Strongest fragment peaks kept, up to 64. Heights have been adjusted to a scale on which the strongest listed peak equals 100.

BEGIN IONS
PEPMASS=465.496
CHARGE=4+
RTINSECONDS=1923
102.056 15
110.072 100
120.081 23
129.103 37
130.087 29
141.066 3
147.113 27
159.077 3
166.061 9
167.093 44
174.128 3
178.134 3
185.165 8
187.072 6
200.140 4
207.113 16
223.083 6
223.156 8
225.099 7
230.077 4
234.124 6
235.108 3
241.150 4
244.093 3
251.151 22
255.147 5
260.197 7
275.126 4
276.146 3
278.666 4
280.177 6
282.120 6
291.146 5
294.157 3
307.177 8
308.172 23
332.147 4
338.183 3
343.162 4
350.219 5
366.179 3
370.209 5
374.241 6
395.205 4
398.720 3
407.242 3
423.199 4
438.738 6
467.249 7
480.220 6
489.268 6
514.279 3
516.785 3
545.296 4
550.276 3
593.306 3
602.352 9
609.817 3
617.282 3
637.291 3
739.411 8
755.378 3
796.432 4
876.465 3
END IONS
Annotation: {"147.11": "y1", "260.20": "y2", "374.24": "y3", "489.27": "y4", "602.35": "y5", "739.41": "y6", "370.21": "y6^2", "467.25": "y7^2", "516.79": "y8^2", "545.30": "y9^2", "609.82": "y10^2", "755.38": "y13^2", "350.22": "b3", "129.10": "y1-H2O", "130.09": "y1-NH3", "185.17": "a2", "159.08": "int(GE-CO)", "187.07": "int(GE)", "207.11": "int(SF-CO)", "223.16": "int(LH-CO)", "225.10": "int(HS)", "230.08": "int(DN)", "235.11": "int(SF)", "244.09": "int(GEG)", "251.15": "int(LH)", "294.16": "int(VH(cam))", "332.15": "int(H(cam)H)", "338.18": "int(LHS)", "343.16": "int(LDN)", "366.18": "int(HLD)", "480.22": "int(EGVH(cam))", "102.06": "E immonium", "110.07": "H immonium", "120.08": "F immonium"}
Candidate sequences:
  VLHSFGEGVH(cam)HLDNLK (doubtful, 30%)
  VLHSFGEGVHH(cam)LDNLK (doubtful, 25%)
  VLHSFGE(cam)GVHHLDNLK (doubtful, 5%)
  (cam)-VLHSFGEGVHHLDNLK (doubtful, 5%)
Same sequence; the site is what is uncertain.
Precursor neutral mass: 1857.955 Da

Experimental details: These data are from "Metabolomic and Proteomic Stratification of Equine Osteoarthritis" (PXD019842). Derived from Equus caballus. The proteins were cleaved with trypsin. Measured on Q Exactive.